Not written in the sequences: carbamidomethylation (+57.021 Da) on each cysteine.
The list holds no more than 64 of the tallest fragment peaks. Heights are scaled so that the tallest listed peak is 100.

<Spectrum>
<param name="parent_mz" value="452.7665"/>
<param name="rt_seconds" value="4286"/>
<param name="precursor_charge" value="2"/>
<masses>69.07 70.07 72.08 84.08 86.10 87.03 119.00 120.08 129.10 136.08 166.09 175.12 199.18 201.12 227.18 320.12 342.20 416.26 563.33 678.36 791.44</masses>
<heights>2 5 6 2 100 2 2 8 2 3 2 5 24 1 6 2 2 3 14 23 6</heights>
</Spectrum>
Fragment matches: 86.10 is immonium L/I, 199.18 is a(2), 678.36 is y(6), 563.33 is y(5), 120.08 is immonium F, 227.18 is b(2), 791.44 is y(7), 175.12 is y(1), 416.26 is y(4), 320.12 is DFG internal, 342.20 is b(3)
Candidate: ILDFGIAR, 0.50; or ILDFGLAR, 0.50

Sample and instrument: The digest was prepared with trypsin. Instrument = Q Exactive.